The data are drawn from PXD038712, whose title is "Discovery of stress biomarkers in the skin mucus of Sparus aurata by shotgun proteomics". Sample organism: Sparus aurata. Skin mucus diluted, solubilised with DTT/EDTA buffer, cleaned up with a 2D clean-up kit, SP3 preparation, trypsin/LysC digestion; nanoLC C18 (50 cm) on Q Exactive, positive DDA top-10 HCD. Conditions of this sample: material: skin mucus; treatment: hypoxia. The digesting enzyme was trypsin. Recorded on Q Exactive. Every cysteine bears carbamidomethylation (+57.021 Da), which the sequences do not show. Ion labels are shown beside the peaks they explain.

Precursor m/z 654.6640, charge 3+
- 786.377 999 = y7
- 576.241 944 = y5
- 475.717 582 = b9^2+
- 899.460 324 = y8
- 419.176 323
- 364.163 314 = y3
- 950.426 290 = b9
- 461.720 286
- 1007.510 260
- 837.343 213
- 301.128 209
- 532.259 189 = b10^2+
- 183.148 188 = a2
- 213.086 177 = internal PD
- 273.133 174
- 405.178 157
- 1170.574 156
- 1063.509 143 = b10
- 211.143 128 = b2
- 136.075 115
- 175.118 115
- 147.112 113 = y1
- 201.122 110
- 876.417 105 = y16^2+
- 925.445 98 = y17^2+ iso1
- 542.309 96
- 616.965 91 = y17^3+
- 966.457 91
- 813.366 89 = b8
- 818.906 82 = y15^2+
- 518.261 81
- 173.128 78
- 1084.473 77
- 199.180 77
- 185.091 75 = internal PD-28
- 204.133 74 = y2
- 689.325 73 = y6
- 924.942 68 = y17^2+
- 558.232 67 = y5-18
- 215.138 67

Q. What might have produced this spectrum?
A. LPDSTQGNHIIPLPDCGK (99%)